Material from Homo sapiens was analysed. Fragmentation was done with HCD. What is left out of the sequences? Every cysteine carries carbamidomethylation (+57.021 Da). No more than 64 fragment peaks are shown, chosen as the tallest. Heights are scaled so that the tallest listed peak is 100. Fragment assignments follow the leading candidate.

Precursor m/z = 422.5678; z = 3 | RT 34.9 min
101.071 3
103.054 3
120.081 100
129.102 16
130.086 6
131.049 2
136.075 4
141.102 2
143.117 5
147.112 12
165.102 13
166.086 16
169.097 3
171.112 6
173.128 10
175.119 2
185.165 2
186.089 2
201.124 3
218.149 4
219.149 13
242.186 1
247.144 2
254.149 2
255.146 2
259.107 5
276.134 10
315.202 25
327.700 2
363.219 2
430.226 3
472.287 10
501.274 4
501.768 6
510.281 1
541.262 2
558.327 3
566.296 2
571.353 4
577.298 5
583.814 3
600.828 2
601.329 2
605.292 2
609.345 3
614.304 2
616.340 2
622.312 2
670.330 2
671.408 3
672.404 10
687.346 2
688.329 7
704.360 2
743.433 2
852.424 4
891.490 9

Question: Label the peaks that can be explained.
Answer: y(1) = 147.112, y(2) = 218.149, y(3) = 315.202, y(4) = 430.226, y(5) = 558.327, y(6) = 671.408, y(8) = 891.490, y(9)^2 = 510.281, y(10)^2 = 583.814, b(2) = 247.144, y(1)-H2O = 129.102, y(1)-NH3 = 130.086, y(2)-NH3 = 201.124, y(9)-H2O^2 = 501.274, y(9)-NH3^2 = 501.768, a(2) = 219.149, int(PA-CO) = 141.102, int(PA) = 169.097, int(LK) = 242.186, int(FQ) = 276.134, imm Q = 101.071, imm F = 120.081, imm Y = 136.075

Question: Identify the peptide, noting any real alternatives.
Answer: VFQGYLKDPAK (confidence 99%)

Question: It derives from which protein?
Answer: Long-chain-fatty-acid--CoA ligase 1 (ACSL1, P33121), residues 515 to 525.

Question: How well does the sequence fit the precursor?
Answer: Compared with the calculated m/z (422.5678), the error amounts to 0.0 ppm.

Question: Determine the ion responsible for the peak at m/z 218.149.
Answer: The ion y(2) accounts for m/z 218.149: the last 2 residues (AK), charge 1+.

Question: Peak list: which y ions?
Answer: y1, y2, y3, y4, y5, y6, y8, y9 and y10.